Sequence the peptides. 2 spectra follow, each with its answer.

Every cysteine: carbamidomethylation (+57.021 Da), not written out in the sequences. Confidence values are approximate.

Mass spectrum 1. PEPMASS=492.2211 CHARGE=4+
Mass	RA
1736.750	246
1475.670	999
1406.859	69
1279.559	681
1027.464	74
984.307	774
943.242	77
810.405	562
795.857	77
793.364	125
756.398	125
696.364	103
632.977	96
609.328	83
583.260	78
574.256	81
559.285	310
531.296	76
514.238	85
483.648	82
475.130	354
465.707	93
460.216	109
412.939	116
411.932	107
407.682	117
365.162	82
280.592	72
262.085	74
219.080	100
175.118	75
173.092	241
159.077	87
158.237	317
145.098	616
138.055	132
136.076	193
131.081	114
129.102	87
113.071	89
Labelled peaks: 793.364: y8; 465.707: y9^2+; 1027.464: y10; 514.238: y10^2+; 1279.559: y12; 460.216: y13^3+; 1475.670: y14; 1736.750: y16; 159.077: b2; 574.256: y11-17^2+; 131.081: a2
Rank 1: GTAM(ox)NPVDHPHGGGEGRNF
Estimated probability: 85%
Calculated monoisotopic mass: 1964.8548 Da | Share of listed intensity explained: 34% | Order not shown by the fragments: G1-T2, M4-N5, D8-H9, G12-F19

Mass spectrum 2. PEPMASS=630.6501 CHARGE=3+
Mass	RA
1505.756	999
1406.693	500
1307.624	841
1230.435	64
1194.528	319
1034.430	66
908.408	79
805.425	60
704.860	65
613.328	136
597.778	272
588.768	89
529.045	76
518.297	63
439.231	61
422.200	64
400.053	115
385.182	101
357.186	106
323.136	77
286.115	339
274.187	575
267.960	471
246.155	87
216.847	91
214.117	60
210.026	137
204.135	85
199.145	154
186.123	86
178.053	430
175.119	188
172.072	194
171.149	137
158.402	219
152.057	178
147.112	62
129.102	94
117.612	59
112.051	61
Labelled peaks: 147.112: y1; 204.135: y2; 518.297: y5; 908.408: y8; 1194.528: y11; 597.778: y11^2+; 1307.624: y12; 1406.693: y13; 1505.756: y14; 172.072: b2; 286.115: b3; 385.182: b4; 129.102: y1-18; 186.123: y2-18; 588.768: y11-18^2+; 357.186: a4; 171.149: internal VV-28; 199.145: internal VV; 214.117: internal NV
Rank 1: GNNVVVLGTQW(diox)GDEGKGK
Estimated probability: 85%
Calculated monoisotopic mass: 1888.9279 Da | Share of listed intensity explained: 58% | Order not shown by the fragments: G1-N2, G8-Q10, W11-D13, E14-K16

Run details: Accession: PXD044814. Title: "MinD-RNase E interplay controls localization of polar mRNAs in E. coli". In terms of species, the sample is from Escherichia coli. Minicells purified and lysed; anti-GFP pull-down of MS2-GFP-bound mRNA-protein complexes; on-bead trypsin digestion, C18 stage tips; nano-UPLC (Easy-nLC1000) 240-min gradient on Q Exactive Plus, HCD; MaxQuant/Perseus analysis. The sample: strain: chi1488 (minicell-producing); material: minicells (cell poles); extract: anti-GFP pull-down of MS2-GFP-bound RNA, on-bead tryptic digest. Cleaved with trypsin. Mass spectrometer used: Q Exactive Plus. The peak lists were processed by MaxQuant, which moves fragments of known charge to their 1+ m/z.